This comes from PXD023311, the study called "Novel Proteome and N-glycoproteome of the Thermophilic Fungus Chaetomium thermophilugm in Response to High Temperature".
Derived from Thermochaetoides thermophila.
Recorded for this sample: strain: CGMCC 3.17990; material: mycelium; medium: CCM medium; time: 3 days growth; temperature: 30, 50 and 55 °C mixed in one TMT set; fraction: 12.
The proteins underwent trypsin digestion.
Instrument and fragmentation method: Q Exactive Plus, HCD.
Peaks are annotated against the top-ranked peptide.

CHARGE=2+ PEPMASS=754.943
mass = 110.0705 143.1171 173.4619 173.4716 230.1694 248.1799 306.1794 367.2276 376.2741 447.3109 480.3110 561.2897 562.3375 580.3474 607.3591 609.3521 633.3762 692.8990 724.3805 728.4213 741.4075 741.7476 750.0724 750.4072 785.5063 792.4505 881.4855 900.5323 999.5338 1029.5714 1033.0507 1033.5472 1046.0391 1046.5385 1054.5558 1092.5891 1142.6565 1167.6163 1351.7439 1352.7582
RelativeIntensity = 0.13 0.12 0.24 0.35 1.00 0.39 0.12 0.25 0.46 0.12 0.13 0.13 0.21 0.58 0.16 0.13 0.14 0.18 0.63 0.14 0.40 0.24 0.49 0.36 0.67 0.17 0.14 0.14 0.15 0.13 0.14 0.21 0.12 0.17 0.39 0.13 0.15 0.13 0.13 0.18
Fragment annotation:
ion	m/z
immonium H	110.0705
tag ion	230.1694
b_1	367.2276
y_1	376.2741
y_2	447.3109
b_2	480.3110
b_3	609.3521
b_4	724.3805
y_6	785.5063
y_7	900.5323
y_8	1029.5714
y_9	1142.6565
Proposed sequence: (+229.16)-HIEDPVAAAK(+229.16) 99%
Formula: C62[13C]8H115N15[15N]2O19
Share of listed intensity explained: 38%
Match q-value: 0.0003
Source protein: Phosphatase 2C-like protein (CTHT_0026620, G0S6L3)
Measured neutral mass: 1507.871 Da